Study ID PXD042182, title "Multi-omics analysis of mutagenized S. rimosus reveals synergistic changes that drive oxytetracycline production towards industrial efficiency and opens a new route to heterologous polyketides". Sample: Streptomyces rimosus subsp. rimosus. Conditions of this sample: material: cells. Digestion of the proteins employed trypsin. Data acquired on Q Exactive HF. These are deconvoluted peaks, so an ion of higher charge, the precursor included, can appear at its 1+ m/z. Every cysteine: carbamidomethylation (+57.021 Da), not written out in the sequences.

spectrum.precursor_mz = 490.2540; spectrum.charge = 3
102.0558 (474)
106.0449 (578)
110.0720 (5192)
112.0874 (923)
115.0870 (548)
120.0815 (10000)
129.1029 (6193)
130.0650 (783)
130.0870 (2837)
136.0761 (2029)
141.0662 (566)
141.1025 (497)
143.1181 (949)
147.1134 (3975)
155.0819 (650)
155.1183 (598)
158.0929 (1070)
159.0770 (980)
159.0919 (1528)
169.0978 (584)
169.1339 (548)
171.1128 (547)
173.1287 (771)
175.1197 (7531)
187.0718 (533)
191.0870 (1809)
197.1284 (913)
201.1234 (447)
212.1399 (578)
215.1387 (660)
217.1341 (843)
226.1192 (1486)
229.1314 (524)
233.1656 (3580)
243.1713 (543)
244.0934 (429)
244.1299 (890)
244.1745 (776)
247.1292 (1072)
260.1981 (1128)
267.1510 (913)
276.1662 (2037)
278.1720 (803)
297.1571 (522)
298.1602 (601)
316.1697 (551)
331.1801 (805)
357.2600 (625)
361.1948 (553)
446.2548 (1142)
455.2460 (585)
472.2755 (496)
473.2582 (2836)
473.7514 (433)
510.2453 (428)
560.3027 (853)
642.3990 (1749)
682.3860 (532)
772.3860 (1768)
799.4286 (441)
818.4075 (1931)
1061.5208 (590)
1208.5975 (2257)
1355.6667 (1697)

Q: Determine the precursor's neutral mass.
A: 1467.740 Da, from (m/z − 1.00728) × 3.

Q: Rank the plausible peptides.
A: LFFDKHEEYLK - 0.99

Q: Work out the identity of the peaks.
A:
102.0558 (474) Imm-E
106.0449 (578) unknown
110.0720 (5192) Imm-H
112.0874 (923) unknown
115.0870 (548) unknown
120.0815 (10000) Imm-F
129.1029 (6193) y1-H2O
130.0650 (783) unknown
130.0870 (2837) y1-NH3
136.0761 (2029) Imm-Y
141.0662 (566) unknown
141.1025 (497) unknown
143.1181 (949) unknown
147.1134 (3975) y1
155.0819 (650) unknown
155.1183 (598) unknown
158.0929 (1070) unknown
159.0770 (980) unknown
159.0919 (1528) unknown
169.0978 (584) unknown
169.1339 (548) unknown
171.1128 (547) unknown
173.1287 (771) unknown
175.1197 (7531) unknown
187.0718 (533) unknown
191.0870 (1809) unknown
197.1284 (913) unknown
201.1234 (447) unknown
212.1399 (578) unknown
215.1387 (660) unknown
217.1341 (843) unknown
226.1192 (1486) unknown
229.1314 (524) unknown
233.1656 (3580) a2
243.1713 (543) y2-NH3
244.0934 (429) unknown
244.1299 (890) unknown
244.1745 (776) unknown
247.1292 (1072) unknown
260.1981 (1128) y2
267.1510 (913) unknown
276.1662 (2037) unknown
278.1720 (803) unknown
297.1571 (522) unknown
298.1602 (601) unknown
316.1697 (551) unknown
331.1801 (805) unknown
357.2600 (625) unknown
361.1948 (553) unknown
446.2548 (1142) unknown
455.2460 (585) unknown
472.2755 (496) unknown
473.2582 (2836) unknown
473.7514 (433) y7++
510.2453 (428) unknown
560.3027 (853) unknown
642.3990 (1749) unknown
682.3860 (532) unknown
772.3860 (1768) unknown
799.4286 (441) unknown
818.4075 (1931) y6
1061.5208 (590) y8
1208.5975 (2257) y9
1355.6667 (1697) y10

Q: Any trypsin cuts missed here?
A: Missed cleavage count: 1; located after K5.

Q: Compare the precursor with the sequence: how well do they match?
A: Since the calculated m/z is 490.2539, the error works out to +0.2 ppm.

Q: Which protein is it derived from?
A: Oligopeptide-binding protein OppA (oppA2, A0ABY3YZP0), residues 194 to 204.

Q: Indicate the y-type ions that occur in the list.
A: y1, y2, y6, y7, y8, y9 and y10.